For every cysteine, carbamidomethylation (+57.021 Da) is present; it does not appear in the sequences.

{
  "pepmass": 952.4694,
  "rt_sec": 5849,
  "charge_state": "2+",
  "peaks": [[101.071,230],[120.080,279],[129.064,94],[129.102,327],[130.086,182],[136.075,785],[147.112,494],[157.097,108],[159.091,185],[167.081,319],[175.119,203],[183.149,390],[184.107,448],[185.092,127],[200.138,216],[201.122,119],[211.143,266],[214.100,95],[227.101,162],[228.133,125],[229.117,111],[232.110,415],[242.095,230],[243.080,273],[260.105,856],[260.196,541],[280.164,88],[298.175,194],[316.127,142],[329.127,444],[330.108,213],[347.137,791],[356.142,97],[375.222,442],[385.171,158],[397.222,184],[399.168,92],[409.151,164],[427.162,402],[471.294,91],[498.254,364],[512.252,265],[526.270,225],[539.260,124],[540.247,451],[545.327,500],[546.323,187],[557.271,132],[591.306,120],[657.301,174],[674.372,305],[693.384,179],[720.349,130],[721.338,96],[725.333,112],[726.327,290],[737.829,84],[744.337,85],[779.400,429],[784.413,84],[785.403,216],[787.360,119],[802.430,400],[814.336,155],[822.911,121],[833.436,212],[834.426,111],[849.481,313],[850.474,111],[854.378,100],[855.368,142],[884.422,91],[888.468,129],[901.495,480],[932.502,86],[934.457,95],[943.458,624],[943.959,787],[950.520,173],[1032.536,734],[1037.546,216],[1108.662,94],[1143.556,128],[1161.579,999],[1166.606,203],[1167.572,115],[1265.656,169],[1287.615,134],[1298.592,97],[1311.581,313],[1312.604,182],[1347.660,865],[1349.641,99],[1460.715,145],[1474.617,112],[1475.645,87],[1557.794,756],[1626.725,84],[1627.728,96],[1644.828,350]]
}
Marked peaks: 147.112 (y1) | 260.196 (y2) | 375.222 (y3) | 545.327 (y5) | 674.372 (y6) | 802.430 (y7) | 901.495 (y8) | 1032.536 (y9) | 1161.579 (y10) | 1347.660 (y11) | 1557.794 (y13) | 779.400 (y13++) | 1644.828 (y14) | 822.911 (y14++) | 260.105 (b2) | 347.137 (b3) | 557.271 (b5) | 129.102 (y1-H2O) | 130.086 (y1-NH3) | 784.413 (y7-H2O) | 785.403 (y7-NH3) | 1143.556 (y10-H2O) | 242.095 (b2-H2O) | 243.080 (b2-NH3) | 329.127 (b3-H2O) | 330.108 (b3-NH3) | 427.162 (b4-NH3) | 539.260 (b5-H2O) | 540.247 (b5-NH3) | 726.327 (b6-NH3) | 854.378 (b7-H2O) | 855.368 (b7-NH3) | 1626.725 (b14-H2O) | 101.071 (a1) | 232.110 (a2) | 943.458 (p-H2O++) | 943.959 (p-NH3++) | 157.097 (int SP-CO) | 167.081 (int SP-H2O) | 183.149 (int PL-CO) | 185.092 (int SP) | 200.138 (int VQ-CO) | 201.122 (int ID-CO) | 211.143 (int PL) | 228.133 (int VQ) | 229.117 (int ID) | 280.164 (int SPL-H2O) | 298.175 (int SPL) | 316.127 (int WE) | 397.222 (int PLW) | 657.301 (int PLWEM) | 159.091 (immonium W) | 1627.728 (b14-H2O isotope)
Call: QMSPLWEMVQEGIDLK
Estimated confidence: 99%
Precursor mass error: +1.2 ppm | Share of listed intensity explained: 69% | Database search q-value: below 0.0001 | From protein: cysteine desulfurase (Mp_6g17430, A0AAF6BT14) | Organism: Marchantia polymorpha | Residues the ladder does not order: Q1-M2, P4-L5, G12-I13
Probably co-isolated: ILSSLGQFVTGNSFDPEEVIETSVER/3 at m/z 951.81, with 175.119 (y1) | 591.306 (y5) | 720.349 (y6) | 833.436 (y7) | 932.502 (y8)

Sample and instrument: Derived from Marchantia polymorpha. The sample: run type: fraction series; material: thallus with rhizoids; pooled conditions: Tak-1, Tak-2, Mpfer-1, Mpmri-1; extract: strong cation exchange fractionation; fraction: SCX fraction 8. Digest: trypsin. The mass spectrometer used was Q Exactive Plus, with HCD as the fragmentation method.